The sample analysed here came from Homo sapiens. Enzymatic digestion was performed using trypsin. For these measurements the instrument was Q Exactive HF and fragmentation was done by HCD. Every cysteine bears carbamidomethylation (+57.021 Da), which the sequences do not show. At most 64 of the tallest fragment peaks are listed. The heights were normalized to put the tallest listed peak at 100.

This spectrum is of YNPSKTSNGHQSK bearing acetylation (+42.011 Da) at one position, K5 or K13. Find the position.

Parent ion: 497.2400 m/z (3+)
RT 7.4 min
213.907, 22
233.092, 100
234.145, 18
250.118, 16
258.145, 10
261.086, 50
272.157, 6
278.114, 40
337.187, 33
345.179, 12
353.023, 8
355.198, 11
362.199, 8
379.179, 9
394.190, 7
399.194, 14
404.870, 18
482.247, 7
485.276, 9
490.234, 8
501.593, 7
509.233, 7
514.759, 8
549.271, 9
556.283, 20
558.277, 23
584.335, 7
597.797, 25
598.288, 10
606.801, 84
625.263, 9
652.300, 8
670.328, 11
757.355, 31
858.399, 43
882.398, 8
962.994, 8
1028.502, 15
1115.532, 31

The site is K5, and the peptide is written YNPSK(ac)TSNGHQSK. The signal assigned to y5 at 556.283, y7 at 757.355 and y8 at 858.399 is compatible with K5 and not with K13.

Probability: 0.99
Ions assigned:
- 234.145: y2
- 250.118: a2
- 258.145: internal-SK(ac)
- 261.086: b2-NH3
- 272.157: internal-K(ac)T
- 278.114: b2
- 337.187: internal-PSK(ac)-H2O
- 345.179: y3-NH3
- 355.198: internal-PSK(ac)
- 362.199: y3
- 379.179: y7++
- 404.870: y11+++
- 514.759: y9++
- 549.271: y10-H2O++
- 556.283: y5
- 558.277: y10++
- 597.797: y11-H2O++
- 598.288: y11-NH3++
- 606.801: y11++
- 670.328: y6
- 757.355: y7
- 858.399: y8
- 1028.502: y9
- 1115.532: y10